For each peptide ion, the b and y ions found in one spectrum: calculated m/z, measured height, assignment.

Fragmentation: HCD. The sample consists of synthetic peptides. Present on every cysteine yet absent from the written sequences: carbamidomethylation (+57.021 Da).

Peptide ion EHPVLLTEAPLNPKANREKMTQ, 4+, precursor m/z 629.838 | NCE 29
147.076 21 y1
248.124 4 y2
267.109 37 b2
364.162 1 b3
395.727 3 b7²⁺
401.549 1 y10³⁺
439.563 2 y11³⁺
460.248 2 b8²⁺
463.230 7 b4
489.245 2 y8²⁺
495.766 2 b9²⁺
507.260 1 y4
509.608 38 y13³⁺
533.287 10 y14³⁺
544.293 1 b10²⁺
553.293 2 y9²⁺
576.314 23 b5
601.819 19 y10²⁺
609.984 3 y16³⁺
647.679 1 y17³⁺
658.841 20 y11²⁺
689.398 17 b6
706.383 2 b13²⁺
713.395 2 b19³⁺
715.383 11 y12²⁺
750.747 8 y20³⁺
763.909 100 y13²⁺
790.446 7 b7
799.428 28 y14²⁺
863.949 17 y15²⁺
914.473 21 y16²⁺
919.488 10 b8
971.015 8 y17²⁺
977.483 4 y8
990.525 6 b9
1027.557 8 y18²⁺
1077.091 1 y19²⁺
1202.631 8 y10
1316.674 2 y11

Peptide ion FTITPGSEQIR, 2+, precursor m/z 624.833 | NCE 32
175.119 5 y1
249.123 26 b2
288.203 1 y2
362.207 2 b3
393.709 44 y7²⁺
416.262 4 y3
444.233 9 y8²⁺
463.255 8 b4
545.304 2 y4
632.336 3 y5
689.358 12 y6
786.410 100 y7
887.458 26 y8
1000.542 13 y9
1101.590 2 y10

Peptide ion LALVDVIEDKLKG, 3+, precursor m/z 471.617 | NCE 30
185.128 100 b2
204.134 19 y2
280.674 3 y5²⁺
298.213 13 b3
317.218 6 y3
397.281 2 b4
401.737 16 y7²⁺
445.313 15 y4
451.271 16 y8²⁺
508.785 37 y9²⁺
512.308 8 b5
558.319 48 y10²⁺
560.340 18 y5
611.376 4 b6
614.861 37 y11²⁺
650.380 30 y12²⁺
689.383 51 y6
802.467 59 y7
901.535 20 y8
1016.562 59 y9
1096.625 3 b10
1115.631 11 y10

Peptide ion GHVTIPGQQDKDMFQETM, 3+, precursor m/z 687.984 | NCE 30
150.058 78 y1
195.088 75 b2
251.106 100 y2
294.156 59 b3
303.174 3 b6²⁺
380.149 5 y3
395.204 48 b4
395.714 5 b8²⁺
508.207 4 y4
508.288 78 b5
638.818 25 b12²⁺
662.362 8 b7
704.338 35 b13²⁺
777.872 24 b14²⁺
790.421 9 b8
841.901 16 b15²⁺
906.423 16 b16²⁺
918.479 6 b9
1033.506 4 b10

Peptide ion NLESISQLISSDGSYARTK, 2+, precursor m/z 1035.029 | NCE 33
147.113 1 y1
228.134 47 b2
248.160 1 y2
357.177 28 b3
404.262 6 y3
444.209 24 b4
475.299 7 y4
557.293 6 b5
638.362 7 y5
644.325 4 b6
725.394 6 y6
756.886 8 y14²⁺
772.384 6 b7
782.416 57 y7
813.428 5 y15²⁺
856.944 14 y16²⁺
885.468 13 b8
897.442 11 y8
921.466 11 y17²⁺
978.008 4 y18²⁺
984.474 29 y9
1071.506 100 y10
1184.591 63 y11
1297.675 32 y12
1425.733 17 y13
1512.765 45 y14
1625.849 4 y15
1712.881 6 y16

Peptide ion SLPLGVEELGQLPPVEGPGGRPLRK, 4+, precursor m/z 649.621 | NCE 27
201.123 6 b2
298.176 1 b3
421.582 2 y12³⁺
453.933 51 y13³⁺
469.288 2 y9²⁺
491.628 2 y14³⁺
567.350 4 b6
631.870 15 y12²⁺
680.396 100 y13²⁺
736.938 8 y14²⁺
799.120 13 y23³⁺
800.968 2 y15²⁺
825.435 1 b8
829.478 6 y16²⁺
886.021 1 y17²⁺
1123.599 4 b11
1236.683 1 b12

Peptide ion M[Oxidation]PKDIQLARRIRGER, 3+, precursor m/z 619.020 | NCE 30
175.119 31 y1
488.217 8 b4
613.345 100 b10²⁺
684.421 12 y11²⁺
741.934 4 y12²⁺
840.970 12 b14²⁺